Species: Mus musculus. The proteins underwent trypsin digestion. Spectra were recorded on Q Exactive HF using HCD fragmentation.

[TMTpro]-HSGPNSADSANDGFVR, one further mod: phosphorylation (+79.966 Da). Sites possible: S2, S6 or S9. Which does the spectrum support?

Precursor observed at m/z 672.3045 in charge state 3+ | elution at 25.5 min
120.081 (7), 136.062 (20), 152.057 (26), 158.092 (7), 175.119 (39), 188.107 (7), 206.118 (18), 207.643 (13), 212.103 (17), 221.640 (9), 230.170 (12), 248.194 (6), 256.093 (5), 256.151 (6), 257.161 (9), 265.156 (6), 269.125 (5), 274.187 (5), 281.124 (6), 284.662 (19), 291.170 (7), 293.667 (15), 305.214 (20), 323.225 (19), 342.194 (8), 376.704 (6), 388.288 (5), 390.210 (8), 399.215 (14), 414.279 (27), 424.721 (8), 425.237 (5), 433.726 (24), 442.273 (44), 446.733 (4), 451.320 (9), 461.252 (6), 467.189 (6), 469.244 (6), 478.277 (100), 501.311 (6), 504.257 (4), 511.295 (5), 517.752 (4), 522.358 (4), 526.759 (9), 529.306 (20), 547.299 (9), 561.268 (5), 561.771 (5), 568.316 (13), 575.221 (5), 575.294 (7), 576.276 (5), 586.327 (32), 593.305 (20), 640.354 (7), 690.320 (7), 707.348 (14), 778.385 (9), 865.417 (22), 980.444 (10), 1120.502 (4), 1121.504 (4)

The observation of y8 at 865.417 and y9 at 980.444 is consistent with S6 and inconsistent with S9. The site that agrees with b3++ at 293.667, b2 at 529.306 and b3 at 586.327 is S6 and not S2. The modification lies on S6, hence [TMTpro]-HSGPNS[Phospho]ADSANDGFVR.

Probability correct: 99%
Peaks accounted for: 175.119 y1; 274.187 y2; 478.277 y4; 593.305 y5; 707.348 y6; 778.385 y7; 865.417 y8; 980.444 y9; 442.273 b1; 221.640 b1++; 529.306 b2; 265.156 b2++; 586.327 b3; 293.667 b3++; 342.194 b4++; 399.215 b5++; 158.092 y1-NH3; 257.161 y2-NH3; 461.252 y4-NH3; 575.294 y5-H2O; 576.276 y5-NH3; 690.320 y6-NH3; 1120.502 y11-H3PO4; 511.295 b2-H2O; 256.151 b2-H2O++; 568.316 b3-H2O; 284.662 b3-H2O++; 390.210 b5-H2O++; 433.726 b6-H3PO4++; 469.244 b7-H3PO4++; 526.759 b8-H3PO4++; 414.279 a1; 501.311 a2; 212.103 int(PN); 269.125 int(GPN); 120.081 imm F; 305.214 tag ion; 1121.504 y11-H3PO4 isotope